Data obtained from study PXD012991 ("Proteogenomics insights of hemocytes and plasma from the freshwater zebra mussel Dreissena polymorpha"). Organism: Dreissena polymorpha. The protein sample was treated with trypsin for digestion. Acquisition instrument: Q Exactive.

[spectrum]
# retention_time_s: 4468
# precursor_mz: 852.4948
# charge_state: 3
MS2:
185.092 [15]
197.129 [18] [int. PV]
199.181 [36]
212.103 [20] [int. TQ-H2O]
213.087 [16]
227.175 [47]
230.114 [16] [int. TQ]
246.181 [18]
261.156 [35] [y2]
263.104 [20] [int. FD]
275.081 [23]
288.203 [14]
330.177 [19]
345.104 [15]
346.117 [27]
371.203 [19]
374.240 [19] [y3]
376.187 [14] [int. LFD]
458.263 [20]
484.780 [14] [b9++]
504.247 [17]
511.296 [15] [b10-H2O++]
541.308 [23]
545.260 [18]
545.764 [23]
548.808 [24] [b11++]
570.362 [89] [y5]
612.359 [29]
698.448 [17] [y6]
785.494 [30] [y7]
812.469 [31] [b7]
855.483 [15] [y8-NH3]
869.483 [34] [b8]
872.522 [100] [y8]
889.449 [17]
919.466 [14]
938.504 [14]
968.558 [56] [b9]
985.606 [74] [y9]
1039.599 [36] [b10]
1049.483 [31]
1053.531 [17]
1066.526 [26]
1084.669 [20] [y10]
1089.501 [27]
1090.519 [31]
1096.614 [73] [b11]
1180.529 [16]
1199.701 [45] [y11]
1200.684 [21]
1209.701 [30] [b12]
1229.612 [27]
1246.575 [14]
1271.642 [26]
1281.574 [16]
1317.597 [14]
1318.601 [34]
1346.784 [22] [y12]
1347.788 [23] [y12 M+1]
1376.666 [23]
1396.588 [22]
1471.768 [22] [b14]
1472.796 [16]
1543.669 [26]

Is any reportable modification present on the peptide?
No modifications to list.

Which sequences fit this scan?
#1 KLTQQNVGVAGLFDVLSSKPVLNK (prob. 90%)